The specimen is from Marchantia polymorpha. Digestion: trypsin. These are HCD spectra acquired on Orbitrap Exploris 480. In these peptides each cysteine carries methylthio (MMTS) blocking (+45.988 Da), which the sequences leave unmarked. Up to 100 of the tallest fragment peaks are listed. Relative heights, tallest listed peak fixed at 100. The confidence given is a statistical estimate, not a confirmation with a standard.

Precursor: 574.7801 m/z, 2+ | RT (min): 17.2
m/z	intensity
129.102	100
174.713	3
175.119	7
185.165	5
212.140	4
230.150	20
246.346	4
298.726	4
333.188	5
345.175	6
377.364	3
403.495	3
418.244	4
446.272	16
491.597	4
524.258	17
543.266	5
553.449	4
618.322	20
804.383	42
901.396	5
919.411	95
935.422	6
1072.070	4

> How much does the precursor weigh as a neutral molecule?
1147.546 Da, where the mass equals 2 times (m/z − 1.00728).

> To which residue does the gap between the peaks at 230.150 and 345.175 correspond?
Peak-to-peak difference 115.025; matches aspartate (D), residue mass 115.027.

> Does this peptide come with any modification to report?
No, none to report.

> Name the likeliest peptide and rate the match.
TKDGEGDIASR (99%)

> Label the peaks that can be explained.
175.12	y1
212.14	b2-H2O
230.15	b2
333.19	y3
345.18	b3
446.27	y4
524.26	y10++
618.32	y6
804.38	y8
901.40	y9-H2O
919.41	y9

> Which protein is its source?
Uncharacterized protein (AXG93_1862s1210, A0A176W837), residues 1381 to 1391.

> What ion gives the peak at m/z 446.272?
m/z 446.272 is due to y4, that is, the last 4 residues (IASR), charge 1+.

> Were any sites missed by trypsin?
Yes: after K2 (1 in all).

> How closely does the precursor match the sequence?
Theory gives m/z 574.7807; the error is then -1.1 ppm.